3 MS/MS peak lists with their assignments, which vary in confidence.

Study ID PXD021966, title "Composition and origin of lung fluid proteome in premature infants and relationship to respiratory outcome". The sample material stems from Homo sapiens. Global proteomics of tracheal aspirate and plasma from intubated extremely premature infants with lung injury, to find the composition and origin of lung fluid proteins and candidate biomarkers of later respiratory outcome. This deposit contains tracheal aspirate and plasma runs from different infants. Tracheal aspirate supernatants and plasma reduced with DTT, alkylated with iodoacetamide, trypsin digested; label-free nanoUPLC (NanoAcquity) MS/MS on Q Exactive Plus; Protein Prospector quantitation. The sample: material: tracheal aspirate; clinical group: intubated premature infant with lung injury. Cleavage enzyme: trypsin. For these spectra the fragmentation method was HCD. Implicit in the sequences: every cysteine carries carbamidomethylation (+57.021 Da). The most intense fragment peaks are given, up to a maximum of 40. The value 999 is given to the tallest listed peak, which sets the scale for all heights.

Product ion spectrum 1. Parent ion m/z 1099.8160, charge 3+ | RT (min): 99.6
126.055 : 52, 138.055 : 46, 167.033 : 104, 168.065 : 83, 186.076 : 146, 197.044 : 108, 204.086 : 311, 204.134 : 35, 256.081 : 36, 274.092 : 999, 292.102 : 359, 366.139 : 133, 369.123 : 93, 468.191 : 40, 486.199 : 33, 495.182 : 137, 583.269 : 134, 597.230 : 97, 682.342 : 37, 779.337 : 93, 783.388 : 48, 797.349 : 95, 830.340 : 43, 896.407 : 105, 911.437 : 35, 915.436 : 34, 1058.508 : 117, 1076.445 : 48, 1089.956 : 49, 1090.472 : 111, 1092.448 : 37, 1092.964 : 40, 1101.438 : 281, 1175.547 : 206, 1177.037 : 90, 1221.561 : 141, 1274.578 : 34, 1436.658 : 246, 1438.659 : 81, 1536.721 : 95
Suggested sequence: EPCVESLVSQYFQTVTDYGK, carrying O-linked sugar of composition HexNAc1Hex1NeuAc2 (+947.323 Da) at an undetermined site
Confidence: 90%
Fragment assignments:
NeuAc-H2O	274.092
NeuAc	292.102
HexNAc	204.086
y12+	1436.658
Y0++	1175.547
HexNAc-H2O	186.076
y10+	1221.561
y5+	583.269
HexHexNAc	366.139
y9+	1058.508
b8-H2O+	896.407
b5-H2O+	597.230
b7-H2O+	797.349
b3-H2O+	369.123
HexNAc-2H2O	168.065
y7+	783.388
HexNAc fragment	138.055
b4-H2O+	468.191
y6+	682.342
y2+	204.134
y8+	911.437
b11-H2O+	1274.578
b4+	486.199

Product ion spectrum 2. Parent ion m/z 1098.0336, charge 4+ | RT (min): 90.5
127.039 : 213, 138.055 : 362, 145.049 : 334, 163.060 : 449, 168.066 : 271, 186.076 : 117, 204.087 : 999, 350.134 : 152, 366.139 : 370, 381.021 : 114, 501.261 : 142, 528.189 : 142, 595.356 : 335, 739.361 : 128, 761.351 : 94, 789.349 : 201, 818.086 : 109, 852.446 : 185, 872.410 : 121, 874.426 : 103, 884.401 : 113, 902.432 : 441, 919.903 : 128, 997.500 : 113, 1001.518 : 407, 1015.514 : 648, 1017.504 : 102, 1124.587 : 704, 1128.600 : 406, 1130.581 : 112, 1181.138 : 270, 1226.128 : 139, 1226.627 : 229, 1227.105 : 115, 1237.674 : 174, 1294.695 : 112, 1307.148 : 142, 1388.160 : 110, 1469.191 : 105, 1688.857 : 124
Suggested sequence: no peptide assigned

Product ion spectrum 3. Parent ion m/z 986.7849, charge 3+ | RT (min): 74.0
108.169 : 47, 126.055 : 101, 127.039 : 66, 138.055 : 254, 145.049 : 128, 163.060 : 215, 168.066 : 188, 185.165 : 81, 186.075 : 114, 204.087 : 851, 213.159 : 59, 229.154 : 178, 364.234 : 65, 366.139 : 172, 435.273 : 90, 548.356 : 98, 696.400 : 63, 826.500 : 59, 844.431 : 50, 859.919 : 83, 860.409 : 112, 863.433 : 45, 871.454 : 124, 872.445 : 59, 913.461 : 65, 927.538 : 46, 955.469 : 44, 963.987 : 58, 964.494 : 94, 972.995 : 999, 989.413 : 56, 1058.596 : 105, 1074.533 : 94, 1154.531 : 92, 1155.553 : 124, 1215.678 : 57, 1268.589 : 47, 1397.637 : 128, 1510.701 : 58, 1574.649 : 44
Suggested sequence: LLHALGGDDFLGMLN(+1216.42)R
Confidence: 90%
Theoretical neutral mass: 2957.3210 Da
Precursor error: +4.0 ppm
Fragment assignments:
Y1++	972.995
HexNAc	204.087
HexNAc fragment	138.055
HexNAc-2H2O	168.066
HexHexNAc	366.139
Y3++	1155.553
Y0++	871.454
HexNAc-H2O	186.075
b5+	548.356
Y2++	1074.533
b4+	435.273
b3+	364.234